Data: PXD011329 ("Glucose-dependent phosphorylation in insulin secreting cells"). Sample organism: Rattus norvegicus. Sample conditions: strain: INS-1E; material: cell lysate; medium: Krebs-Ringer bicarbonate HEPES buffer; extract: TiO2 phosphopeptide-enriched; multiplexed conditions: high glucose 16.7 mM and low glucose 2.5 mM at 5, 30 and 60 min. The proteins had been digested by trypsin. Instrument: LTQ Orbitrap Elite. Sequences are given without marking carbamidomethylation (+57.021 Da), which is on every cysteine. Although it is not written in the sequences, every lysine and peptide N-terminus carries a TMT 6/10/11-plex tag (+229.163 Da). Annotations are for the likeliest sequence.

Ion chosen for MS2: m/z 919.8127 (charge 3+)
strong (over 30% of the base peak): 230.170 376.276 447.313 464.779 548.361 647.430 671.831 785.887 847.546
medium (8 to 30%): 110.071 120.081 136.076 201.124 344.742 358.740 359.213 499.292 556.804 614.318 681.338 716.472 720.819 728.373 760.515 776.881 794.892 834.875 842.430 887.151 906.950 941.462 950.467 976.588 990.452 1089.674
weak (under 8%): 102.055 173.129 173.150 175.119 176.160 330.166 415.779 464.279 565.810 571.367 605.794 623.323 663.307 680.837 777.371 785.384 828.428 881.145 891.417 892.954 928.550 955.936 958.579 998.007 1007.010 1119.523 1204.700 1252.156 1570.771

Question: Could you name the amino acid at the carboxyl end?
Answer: The residue is lysine (K).

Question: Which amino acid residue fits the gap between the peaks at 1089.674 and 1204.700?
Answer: Measured gap 115.026 versus residue mass 115.027: a match to aspartate (D).

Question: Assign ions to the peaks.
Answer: {"b10-98^2+": 785.887, "y3": 548.361, "y4": 647.430, "y1": 376.276, "tag ion": 230.170, "b8-98^2+": 671.831, "y6": 847.546, "y2": 447.313, "b4^2+": 464.779, "b10^2+": 834.875, "y7": 976.588, "b11-98^2+": 842.430, "y5": 760.515, "b12-98^2+": 906.950, "b13-98^2+": 950.467, "b2": 716.472, "b6-98^2+": 556.804, "b7-98^2+": 614.318, "b8^2+": 720.819, "b2^2+": 358.740, "b5-98^2+": 499.292, "y8": 1089.674, "prec-98^3+": 887.151, "b1": 359.213, "b9-98^2+": 728.373, "b13-18^2+": 990.452, "int(SL)": 201.124, "y9": 1204.700, "b10-98": 1570.771, "b14-98^2+": 1007.010, "b12^2+": 955.936, "b11^2+": 891.417, "Imm-E": 102.055, "y7-18": 958.579, "int(IES)": 330.166, "b6^2+": 605.794, "int(SL-28)": 173.129, "b7^2+": 663.307, "b4": 928.550}

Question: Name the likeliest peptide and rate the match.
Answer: {"EKPDS(ph)DDDLDIESLVTAK": "99%"}

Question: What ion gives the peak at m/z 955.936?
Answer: You are looking at b12^2+ at m/z 955.936, which corresponds to the first 12 residues (EKPDSDDDLDIE), charge 2+.

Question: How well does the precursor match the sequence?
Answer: The theoretical value, m/z 919.8065, yields a relative error of +6.7 ppm.